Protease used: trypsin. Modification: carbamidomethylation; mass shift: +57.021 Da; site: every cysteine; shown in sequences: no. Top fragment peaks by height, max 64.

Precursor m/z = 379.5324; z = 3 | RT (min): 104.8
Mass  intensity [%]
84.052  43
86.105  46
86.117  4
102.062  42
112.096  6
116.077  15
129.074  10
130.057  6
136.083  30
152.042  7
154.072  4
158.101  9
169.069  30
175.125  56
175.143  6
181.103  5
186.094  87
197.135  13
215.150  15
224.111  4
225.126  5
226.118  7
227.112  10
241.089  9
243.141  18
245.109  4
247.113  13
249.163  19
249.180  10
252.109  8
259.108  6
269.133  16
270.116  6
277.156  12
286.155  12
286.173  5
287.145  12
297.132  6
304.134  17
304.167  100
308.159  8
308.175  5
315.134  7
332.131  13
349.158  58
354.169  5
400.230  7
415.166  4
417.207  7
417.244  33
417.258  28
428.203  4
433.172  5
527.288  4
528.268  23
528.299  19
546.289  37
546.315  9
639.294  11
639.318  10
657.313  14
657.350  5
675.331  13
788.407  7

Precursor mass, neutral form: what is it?
1135.575 Da; that is (m/z − 1.00728) times 3.

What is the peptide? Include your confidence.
{"GQYLEEIER": "99%"}

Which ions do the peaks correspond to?
304.167 y2+ | 417.244 y3+ | 546.289 y4+ | 675.331 y5+ | 788.407 y6+ | 286.155 y2-H2O+ | 528.268 y4-H2O+ | 657.313 y5-H2O+ | 332.131 b3-NH3+

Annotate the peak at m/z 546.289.
mz=546.289; ion=y4+; description=the last 4 residues (EIER), charge 1+

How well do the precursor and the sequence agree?
m/z (calc) = 379.5243; error = +21.4 ppm.

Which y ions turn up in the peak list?
y2, y3, y4, y5 and y6.

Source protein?
2-oxoglutarate synthase subunit alpha (B0X56_00805, A0ABD6QYS1, Helicobacter pylori), residues 338 to 346 (not unique: other genes encoding it, 31).